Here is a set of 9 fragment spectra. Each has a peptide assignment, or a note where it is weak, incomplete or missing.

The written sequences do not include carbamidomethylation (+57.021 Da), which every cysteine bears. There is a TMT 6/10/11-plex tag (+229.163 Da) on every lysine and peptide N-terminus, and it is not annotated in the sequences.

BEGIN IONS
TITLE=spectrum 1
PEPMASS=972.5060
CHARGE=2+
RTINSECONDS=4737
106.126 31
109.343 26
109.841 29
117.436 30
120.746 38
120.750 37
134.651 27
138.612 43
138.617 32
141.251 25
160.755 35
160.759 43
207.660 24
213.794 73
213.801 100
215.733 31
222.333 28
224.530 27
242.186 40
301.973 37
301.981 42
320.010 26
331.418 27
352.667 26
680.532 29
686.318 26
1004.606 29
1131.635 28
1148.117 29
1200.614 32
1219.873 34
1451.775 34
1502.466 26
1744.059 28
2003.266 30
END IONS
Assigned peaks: no ion series assigned
Best candidate: none found

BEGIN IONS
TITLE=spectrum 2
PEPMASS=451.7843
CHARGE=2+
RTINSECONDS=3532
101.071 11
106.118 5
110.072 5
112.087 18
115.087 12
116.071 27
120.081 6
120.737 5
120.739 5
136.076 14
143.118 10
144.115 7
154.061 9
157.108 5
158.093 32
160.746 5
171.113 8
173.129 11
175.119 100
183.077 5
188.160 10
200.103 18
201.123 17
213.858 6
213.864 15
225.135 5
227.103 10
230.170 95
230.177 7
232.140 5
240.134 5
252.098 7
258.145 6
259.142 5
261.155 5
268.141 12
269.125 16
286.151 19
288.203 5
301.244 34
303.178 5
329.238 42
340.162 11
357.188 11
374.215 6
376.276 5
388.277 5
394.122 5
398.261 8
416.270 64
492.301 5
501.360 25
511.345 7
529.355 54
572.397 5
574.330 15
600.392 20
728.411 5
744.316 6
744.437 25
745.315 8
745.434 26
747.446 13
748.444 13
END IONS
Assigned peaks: no ion series assigned
Best candidate: none found

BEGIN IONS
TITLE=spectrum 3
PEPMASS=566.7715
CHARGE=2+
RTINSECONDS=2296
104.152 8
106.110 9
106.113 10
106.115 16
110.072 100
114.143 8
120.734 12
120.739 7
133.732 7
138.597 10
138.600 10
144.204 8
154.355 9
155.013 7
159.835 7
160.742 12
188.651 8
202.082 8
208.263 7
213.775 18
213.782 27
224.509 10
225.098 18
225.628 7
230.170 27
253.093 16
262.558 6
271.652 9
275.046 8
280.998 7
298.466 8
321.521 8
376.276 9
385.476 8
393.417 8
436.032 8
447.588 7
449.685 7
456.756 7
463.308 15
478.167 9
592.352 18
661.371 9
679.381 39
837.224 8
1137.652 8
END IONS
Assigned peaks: no ion series assigned
Best candidate: not identified

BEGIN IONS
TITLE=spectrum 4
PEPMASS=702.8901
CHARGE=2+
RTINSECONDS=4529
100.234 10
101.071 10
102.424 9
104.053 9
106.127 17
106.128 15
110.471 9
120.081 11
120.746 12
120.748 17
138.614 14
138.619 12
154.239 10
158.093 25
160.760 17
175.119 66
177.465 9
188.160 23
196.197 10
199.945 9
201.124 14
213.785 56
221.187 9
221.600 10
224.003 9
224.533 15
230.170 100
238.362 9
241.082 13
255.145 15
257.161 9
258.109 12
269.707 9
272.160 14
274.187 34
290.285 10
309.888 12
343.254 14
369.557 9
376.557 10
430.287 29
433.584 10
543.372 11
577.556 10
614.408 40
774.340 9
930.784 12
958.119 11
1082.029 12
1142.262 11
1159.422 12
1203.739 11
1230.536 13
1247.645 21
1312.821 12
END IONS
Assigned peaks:
  175.119 y1
  274.187 y2
  343.254 b1
  430.287 b2
  543.372 b3
  614.408 b4
  158.093 y1-NH3
  257.161 y2-NH3
  774.340 y6-NH3
  272.160 int SLA
  101.071 imm Q
  104.053 imm M
  230.170 whole tag
Best candidate: LSLAMQEEVR (confidence 0.85); other (confidence 0.15)
Bonds covered: 6 of 9

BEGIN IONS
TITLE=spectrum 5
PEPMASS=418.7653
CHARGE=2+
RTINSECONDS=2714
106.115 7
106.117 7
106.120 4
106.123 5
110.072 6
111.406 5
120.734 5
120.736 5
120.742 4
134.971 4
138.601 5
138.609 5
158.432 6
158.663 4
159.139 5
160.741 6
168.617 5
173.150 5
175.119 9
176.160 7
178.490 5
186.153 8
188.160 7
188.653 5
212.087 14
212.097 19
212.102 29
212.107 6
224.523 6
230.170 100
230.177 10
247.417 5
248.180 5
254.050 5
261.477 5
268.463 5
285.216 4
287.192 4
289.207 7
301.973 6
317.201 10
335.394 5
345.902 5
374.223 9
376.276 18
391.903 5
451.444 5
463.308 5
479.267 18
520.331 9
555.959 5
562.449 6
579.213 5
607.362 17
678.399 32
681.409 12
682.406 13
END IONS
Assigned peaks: no ion series assigned
Best candidate: unassigned

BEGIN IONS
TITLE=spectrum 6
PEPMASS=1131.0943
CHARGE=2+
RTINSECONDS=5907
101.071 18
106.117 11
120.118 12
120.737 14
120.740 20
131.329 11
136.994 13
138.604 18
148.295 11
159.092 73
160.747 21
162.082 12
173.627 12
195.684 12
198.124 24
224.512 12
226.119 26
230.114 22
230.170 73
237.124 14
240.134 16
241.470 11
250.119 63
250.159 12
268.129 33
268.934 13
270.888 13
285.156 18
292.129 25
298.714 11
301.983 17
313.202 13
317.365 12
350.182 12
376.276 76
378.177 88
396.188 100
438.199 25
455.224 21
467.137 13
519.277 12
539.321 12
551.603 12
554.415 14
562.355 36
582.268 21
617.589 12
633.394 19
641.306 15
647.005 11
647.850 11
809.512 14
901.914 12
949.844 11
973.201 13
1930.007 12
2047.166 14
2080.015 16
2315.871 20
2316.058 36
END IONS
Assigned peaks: no ion series assigned
Best candidate: no confident match

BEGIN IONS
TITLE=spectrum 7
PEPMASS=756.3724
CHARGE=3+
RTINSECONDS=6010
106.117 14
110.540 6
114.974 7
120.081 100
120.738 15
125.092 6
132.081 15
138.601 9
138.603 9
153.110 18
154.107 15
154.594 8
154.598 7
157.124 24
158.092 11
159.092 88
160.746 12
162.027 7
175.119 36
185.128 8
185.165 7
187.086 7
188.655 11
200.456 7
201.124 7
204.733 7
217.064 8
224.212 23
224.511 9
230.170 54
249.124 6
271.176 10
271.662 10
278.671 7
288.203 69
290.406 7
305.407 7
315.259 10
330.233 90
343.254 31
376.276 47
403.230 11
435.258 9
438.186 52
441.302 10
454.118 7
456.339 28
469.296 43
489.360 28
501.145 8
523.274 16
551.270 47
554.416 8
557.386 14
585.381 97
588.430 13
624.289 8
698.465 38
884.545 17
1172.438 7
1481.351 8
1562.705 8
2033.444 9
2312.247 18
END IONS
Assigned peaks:
  175.119 y1
  288.203 y2
  403.230 y3
  343.254 b1
  456.339 b2
  585.381 b3
  698.465 b4
  884.545 b5
  158.092 y1-NH3
  271.176 y2-NH3
  315.259 a1
  557.386 a3
  120.081 imm F
  159.092 imm W
  230.170 whole tag
Best candidate: LLEIWFEESSNGDDDLR (confidence 0.98)
Bonds covered: 8 of 16
Protein match: S-adenosylmethionine decarboxylase proenzyme (SamDC, P91931)

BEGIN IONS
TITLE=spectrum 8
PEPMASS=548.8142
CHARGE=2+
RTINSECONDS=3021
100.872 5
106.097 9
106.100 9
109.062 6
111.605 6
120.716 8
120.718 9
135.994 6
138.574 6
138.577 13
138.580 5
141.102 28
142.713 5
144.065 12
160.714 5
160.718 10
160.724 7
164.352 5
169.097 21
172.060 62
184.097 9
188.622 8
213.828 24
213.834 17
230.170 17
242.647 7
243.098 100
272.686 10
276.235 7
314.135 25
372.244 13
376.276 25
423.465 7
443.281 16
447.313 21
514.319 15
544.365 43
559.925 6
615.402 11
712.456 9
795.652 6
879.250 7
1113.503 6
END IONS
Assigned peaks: no ion series assigned
Best candidate: unidentified

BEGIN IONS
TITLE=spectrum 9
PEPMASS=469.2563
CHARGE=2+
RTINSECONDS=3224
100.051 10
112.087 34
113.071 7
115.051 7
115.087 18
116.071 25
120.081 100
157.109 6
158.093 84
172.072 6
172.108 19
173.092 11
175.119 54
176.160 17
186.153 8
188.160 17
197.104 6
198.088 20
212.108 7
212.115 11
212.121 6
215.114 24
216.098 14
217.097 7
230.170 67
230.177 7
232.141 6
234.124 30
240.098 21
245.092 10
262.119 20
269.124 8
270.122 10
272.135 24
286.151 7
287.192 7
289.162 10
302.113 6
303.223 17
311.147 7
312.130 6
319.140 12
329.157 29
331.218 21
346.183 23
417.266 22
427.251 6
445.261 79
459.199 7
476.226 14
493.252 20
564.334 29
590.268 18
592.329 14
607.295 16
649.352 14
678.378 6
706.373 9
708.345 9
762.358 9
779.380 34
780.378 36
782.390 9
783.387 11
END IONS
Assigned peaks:
  175.119 y1
  232.141 y2
  289.162 y3
  346.183 y4
  493.252 y5
  607.295 y6
  331.218 b1
  445.261 b2
  592.329 b3
  649.352 b4
  706.373 b5
  157.109 y1-H2O
  158.093 y1-NH3
  215.114 y2-NH3
  272.135 y3-NH3
  329.157 y4-NH3
  476.226 y5-NH3
  590.268 y6-NH3
  427.251 b2-H2O
  303.223 a1
  417.266 a2
  564.334 a3
  678.378 a5
  115.051 int GG
  172.072 int GGG
  234.124 int NF-CO
  262.119 int NF
  319.140 int NFG
  112.087 imm R-NH3
  120.081 imm F
  230.170 whole tag
Best candidate: TNFGGGR (confidence 0.90)
Bonds covered: 6 of 6
Protein match: 40S ribosomal protein S24 (RpS24, Q9W229)

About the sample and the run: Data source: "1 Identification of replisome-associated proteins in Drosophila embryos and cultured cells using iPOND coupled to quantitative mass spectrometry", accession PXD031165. The sample originates from Drosophila melanogaster. The sample: material: whole embryos; time: 3-5 h after egg laying (post-MZT); extract: iPOND streptavidin pull-down of EdU-labelled nascent chromatin; multiplexed conditions: EdU pulse and thymidine chase replicates. Digestion protease: trypsin. Fragmented by HCD.